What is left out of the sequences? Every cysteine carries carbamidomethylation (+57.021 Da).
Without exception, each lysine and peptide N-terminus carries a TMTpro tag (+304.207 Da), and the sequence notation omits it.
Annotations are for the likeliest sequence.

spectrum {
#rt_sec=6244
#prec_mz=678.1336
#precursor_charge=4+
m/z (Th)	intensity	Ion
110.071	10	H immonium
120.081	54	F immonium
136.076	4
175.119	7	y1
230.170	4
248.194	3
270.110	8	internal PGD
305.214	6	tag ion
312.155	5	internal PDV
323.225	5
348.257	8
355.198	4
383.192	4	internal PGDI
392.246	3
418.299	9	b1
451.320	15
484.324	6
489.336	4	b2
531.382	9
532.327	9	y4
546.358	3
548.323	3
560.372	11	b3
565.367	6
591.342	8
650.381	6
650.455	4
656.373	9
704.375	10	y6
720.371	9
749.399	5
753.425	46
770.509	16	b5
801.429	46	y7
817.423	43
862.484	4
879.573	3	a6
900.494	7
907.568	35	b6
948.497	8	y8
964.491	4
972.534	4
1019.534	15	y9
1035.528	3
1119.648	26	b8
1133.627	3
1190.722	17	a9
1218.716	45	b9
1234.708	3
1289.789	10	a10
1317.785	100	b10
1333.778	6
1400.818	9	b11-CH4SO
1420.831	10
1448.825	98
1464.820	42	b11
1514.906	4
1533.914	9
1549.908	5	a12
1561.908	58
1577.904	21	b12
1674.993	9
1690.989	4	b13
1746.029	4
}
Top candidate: LAAPIHPDVVM(ox)LIAFPGDILMR
Estimated confidence: 70%
Competing matches: LAAPIHPDVVMLIAFPGDILM(ox)R - 30%
Measured neutral mass: 2708.505 Da

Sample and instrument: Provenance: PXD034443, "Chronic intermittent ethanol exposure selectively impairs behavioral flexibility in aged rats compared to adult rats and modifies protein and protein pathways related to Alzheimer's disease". Sample from Rattus norvegicus. Sample details: material: hippocampus; time: aged (70 weeks old at start); tmt mix: ethanol gavage and water gavage rats; fraction: 21. The digesting enzyme was trypsin. Instrument = Q Exactive HF.